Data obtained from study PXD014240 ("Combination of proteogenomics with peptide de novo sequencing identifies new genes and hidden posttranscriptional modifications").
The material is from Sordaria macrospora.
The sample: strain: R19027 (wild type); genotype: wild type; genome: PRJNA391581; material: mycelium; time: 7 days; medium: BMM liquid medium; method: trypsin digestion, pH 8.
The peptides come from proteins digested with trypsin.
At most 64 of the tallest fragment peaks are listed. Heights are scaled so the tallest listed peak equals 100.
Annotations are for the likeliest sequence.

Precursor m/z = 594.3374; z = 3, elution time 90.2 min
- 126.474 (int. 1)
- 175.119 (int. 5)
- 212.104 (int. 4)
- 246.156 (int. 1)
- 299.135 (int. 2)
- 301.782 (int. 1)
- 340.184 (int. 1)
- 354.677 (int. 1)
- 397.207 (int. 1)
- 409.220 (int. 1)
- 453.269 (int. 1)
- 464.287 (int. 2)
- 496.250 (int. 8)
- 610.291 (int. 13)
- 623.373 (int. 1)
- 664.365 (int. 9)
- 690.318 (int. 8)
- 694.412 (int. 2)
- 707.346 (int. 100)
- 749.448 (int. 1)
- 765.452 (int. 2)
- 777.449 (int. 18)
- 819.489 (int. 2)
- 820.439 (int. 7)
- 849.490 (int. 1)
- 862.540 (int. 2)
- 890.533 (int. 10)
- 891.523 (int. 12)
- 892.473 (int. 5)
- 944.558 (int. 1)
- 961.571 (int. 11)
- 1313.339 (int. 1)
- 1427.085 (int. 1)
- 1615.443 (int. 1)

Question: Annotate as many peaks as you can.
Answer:
mz,ion
175.119,y1
212.104,int(PN)
246.156,y2
299.135,int(PNS)
340.184,int(PLE)
397.207,int(GPLE)
409.220,y3
453.269,int(PLEL)
464.287,int(PVGPL)
496.250,y4
610.291,y5
664.365,b7
690.318,y6-NH3
707.346,y6
777.449,b8
862.540,a9
890.533,b9
961.571,b10

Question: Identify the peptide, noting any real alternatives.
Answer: APVGPLELLALPNSYAR 99%

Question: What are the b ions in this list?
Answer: b7, b8, b9 and b10.